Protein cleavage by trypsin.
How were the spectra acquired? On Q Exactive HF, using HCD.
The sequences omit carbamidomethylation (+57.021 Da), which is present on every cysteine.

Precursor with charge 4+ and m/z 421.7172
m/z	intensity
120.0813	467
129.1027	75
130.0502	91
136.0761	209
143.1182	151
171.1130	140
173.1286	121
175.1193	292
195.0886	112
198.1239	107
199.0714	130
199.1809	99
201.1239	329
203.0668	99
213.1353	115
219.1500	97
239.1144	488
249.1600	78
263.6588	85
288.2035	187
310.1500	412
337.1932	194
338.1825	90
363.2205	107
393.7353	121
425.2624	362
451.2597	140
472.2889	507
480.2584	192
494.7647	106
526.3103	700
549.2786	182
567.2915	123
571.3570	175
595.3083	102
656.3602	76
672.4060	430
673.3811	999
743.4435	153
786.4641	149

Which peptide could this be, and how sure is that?
THALGSESDIFTHLR
Confidence: 0.99

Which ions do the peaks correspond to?
175.1193 y(1) | 288.2035 y(2) | 425.2624 y(3) | 213.1353 y(3)++ | 526.3103 y(4) | 263.6588 y(4)++ | 673.3811 y(5) | 337.1932 y(5)++ | 786.4641 y(6) | 393.7353 y(6)++ | 494.7647 y(8)++ | 239.1144 b(2) | 310.1500 b(3) | 480.2584 b(5) | 567.2915 b(6) | 549.2786 b(6)-H2O | 143.1182 internal LG-CO | 171.1130 internal LG | 203.0668 internal SD | 120.0813 Imm-F

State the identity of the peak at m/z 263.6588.
m/z 263.6588 = y(4)++; the last 4 residues (THLR), charge 2+.

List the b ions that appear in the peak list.
b2, b3, b5 and b6.

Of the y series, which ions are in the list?
y1, y2, y3, y4, y5, y6 and y8.